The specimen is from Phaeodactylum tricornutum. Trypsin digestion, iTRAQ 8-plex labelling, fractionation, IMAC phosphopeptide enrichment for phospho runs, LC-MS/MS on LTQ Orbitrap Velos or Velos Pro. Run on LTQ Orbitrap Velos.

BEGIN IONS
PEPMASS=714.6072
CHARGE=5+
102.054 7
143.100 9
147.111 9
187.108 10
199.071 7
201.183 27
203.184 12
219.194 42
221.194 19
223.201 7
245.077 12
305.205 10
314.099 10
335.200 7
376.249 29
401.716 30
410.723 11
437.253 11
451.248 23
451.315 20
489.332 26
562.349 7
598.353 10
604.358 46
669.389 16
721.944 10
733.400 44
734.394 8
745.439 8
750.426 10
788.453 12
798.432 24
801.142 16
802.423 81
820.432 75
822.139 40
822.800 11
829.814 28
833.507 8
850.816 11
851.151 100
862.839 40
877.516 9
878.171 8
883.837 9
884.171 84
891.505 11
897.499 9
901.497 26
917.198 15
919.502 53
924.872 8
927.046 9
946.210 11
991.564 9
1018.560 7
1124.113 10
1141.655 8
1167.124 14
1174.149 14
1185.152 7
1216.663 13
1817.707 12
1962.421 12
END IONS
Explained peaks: 451.315 is y1 +K(itraq8) | 598.353 is y2 +M(ox) | 669.389 is y3 +A | 335.200 is y3 2+ | 798.432 is y4 +E | 897.499 is y5 +V | 721.944 is y7 2+ +K(itraq8)I | 745.439 is y11 3+ | 788.453 is y12 3+ +E | 822.139 is y13 3+ +T | 851.151 is y14 3+ +S | 884.171 is y15 3+ +V | 917.198 is y16 3+ +V | 946.210 is y17 3+ +S | 376.249 is b1 +(itraq8)-A | 489.332 is b2 +L | 604.358 is b3 +D | 733.400 is b4 +E | 820.432 is b5 +S | 919.502 is b6 +V | 1018.560 is b7 +V | 891.505 is b16 3+ | 833.507 is y5-CH4SO | 802.423 is b5-H2O | 187.108 is int SV | 245.077 is int DE | 562.349 is int EK(itraq8) | 750.426 is int STEK(itraq8) | 102.054 is imm(E) | 734.394 is b4 iso1
ID: (itraq8)-ALDESVVSTEK(itraq8)ETEK(itraq8)IVEAM(ox)K(itraq8)
Reliability: confident, 99%
Molecular formula: C127[13C]28H266N36[15N]4O51S; Monoisotopic mass: 3567.9992 Da; Precursor error: +0.1 ppm; Bonds covered: 16 of 20